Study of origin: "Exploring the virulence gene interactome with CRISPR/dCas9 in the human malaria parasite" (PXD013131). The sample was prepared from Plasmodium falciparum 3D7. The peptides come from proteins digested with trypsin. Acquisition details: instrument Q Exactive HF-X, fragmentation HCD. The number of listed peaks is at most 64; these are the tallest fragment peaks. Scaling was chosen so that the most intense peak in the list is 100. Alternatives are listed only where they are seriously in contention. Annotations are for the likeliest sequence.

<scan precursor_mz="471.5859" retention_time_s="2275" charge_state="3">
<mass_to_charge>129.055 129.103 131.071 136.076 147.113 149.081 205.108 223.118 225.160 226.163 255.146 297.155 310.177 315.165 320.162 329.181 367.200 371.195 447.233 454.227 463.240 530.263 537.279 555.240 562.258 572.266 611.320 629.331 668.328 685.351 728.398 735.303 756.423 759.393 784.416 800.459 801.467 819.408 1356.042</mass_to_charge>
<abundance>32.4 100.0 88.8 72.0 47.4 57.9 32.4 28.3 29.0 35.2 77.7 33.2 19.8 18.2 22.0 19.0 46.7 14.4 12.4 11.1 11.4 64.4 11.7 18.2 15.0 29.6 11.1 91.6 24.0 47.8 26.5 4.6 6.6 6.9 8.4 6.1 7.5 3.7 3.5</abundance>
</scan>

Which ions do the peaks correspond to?
147.113 is y(1), 310.177 is y(2), 367.200 is y(3), 530.263 is y(4), 629.331 is y(5), 315.165 is y(5)++, 728.398 is y(6), 329.181 is b(3), 572.266 is b(5), 685.351 is b(6), 784.416 is b(7), 129.103 is y(1)-H2O, 555.240 is b(5)-NH3, 668.328 is b(6)-NH3, 756.423 is a(7), 320.162 is int(VYG), 136.076 is immonium Y

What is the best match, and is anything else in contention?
{"AKEENLVVYGYK": 0.99}

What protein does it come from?
6-phosphogluconate dehydrogenase, decarboxylating (PF3D7_1454700, Q8IKT2), residues 44 to 55.

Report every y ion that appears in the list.
y1, y2, y3, y4, y5 and y6.

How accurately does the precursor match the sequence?
The deviation from the calculated m/z of 471.5855 is +0.8 ppm.